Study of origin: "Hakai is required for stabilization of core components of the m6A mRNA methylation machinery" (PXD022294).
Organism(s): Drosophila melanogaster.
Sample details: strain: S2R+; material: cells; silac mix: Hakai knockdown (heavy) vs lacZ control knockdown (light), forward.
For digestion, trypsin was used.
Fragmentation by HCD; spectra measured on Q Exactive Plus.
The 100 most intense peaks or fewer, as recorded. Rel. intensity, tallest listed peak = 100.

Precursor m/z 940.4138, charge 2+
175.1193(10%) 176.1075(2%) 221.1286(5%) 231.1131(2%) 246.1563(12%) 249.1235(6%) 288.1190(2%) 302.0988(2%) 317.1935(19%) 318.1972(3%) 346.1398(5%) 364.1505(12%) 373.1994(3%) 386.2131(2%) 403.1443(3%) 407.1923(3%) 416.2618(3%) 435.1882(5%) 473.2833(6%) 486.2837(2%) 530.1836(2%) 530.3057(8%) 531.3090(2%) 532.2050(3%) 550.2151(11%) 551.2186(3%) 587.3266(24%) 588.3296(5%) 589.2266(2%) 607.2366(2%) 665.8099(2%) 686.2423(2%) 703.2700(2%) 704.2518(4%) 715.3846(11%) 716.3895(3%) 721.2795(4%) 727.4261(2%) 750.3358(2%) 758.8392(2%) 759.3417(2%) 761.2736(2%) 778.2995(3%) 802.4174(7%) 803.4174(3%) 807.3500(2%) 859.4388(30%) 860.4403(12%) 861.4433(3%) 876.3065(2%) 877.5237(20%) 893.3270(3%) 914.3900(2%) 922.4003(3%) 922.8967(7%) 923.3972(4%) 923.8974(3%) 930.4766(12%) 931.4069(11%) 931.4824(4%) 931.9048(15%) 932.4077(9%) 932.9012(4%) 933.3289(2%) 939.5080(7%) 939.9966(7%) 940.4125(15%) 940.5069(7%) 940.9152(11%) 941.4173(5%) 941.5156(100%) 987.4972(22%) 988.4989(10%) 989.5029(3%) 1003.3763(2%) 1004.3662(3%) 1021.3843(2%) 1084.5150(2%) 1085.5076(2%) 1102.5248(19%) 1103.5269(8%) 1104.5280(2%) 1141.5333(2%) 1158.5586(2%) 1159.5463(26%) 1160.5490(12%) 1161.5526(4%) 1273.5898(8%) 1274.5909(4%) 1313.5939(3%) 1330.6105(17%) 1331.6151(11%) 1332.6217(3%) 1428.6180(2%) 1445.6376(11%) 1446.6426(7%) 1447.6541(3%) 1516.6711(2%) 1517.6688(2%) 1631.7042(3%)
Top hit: FTDADGNGN(deam)GAGSQGGGVAAR
Confidence in the match: 0.99
Modifications: deamidation on N9
Formula: C74H114N26O32
Theoretical neutral mass: 1878.8092 Da
Mass error: +2.0 ppm
Explained intensity: 75%
Bond coverage: 19 of 20
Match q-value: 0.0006
Protein: FI21236p1 (rump, Q9VHC7)
Position in protein: 28-48
Neutral mass: 1878.813 Da
Explained peaks: 175.1193 [y1], 246.1563 [y2], 317.1935 [y3], 416.2618 [y4], 473.2833 [y5], 530.3057 [y6], 587.3266 [y7], 715.3846 [y8], 802.4174 [y9], 859.4388 [y10], 930.4766 [y11], 987.4972 [y12], 1102.5248 [y13], 1159.5463 [y14], 1273.5898 [y15], 1330.6105 [y16], 665.8099 [y16²⁺], 1445.6376 [y17], 1516.6711 [y18], 758.8392 [y18²⁺], 1631.7042 [y19], 249.1235 [b2], 364.1505 [b3], 435.1882 [b4], 550.2151 [b5], 607.2366 [b6], 721.2795 [b7], 778.2995 [b8], 893.3270 [b9], 1021.3843 [b11], 1084.5150 [y13-H2O], 1085.5076 [y13-NH3], 1141.5333 [y14-H2O], 1313.5939 [y16-NH3], 1428.6180 [y17-NH3], 807.3500 [y19-H2O²⁺], 231.1131 [b2-H2O], 346.1398 [b3-H2O], 532.2050 [b5-H2O], 589.2266 [b6-H2O], 703.2700 [b7-H2O], 704.2518 [b7-NH3], 761.2736 [b8-NH3], 876.3065 [b9-NH3], 933.3289 [b10-NH3], 1003.3763 [b11-H2O], 1004.3662 [b11-NH3], 221.1286 [a2], 407.1923 [a4], 931.4069 [p-H2O²⁺], 931.9048 [p-NH3²⁺], 940.4125 [p²⁺], 288.1190 [TDA internal], 302.0988 [DAD internal], 403.1443 [TDAD internal], 318.1972 [y3 M+1], 531.3090 [y6 M+1], 551.2186 [b5 M+1], 588.3296 [y7 M+1], 716.3895 [y8 M+1], 759.3417 [y18²⁺ M+1], 803.4174 [y9 M+1], 860.4403 [y10 M+1], 861.4433 [y10 M+2], 931.4824 [y11 M+1], 932.4077 [p-NH3²⁺ M+1], 932.9012 [p-NH3²⁺ M+2], 940.9152 [p²⁺ M+1], 941.4173 [p²⁺ M+2], 988.4989 [y12 M+1], 989.5029 [y12 M+2], 1103.5269 [y13 M+1], 1104.5280 [y13 M+2], 1160.5490 [y14 M+1], 1161.5526 [y14 M+2], 1274.5909 [y15 M+1], 1331.6151 [y16 M+1], 1332.6217 [y16 M+2], 1446.6426 [y17 M+1], 1447.6541 [y17 M+2], 1517.6688 [y18 M+1]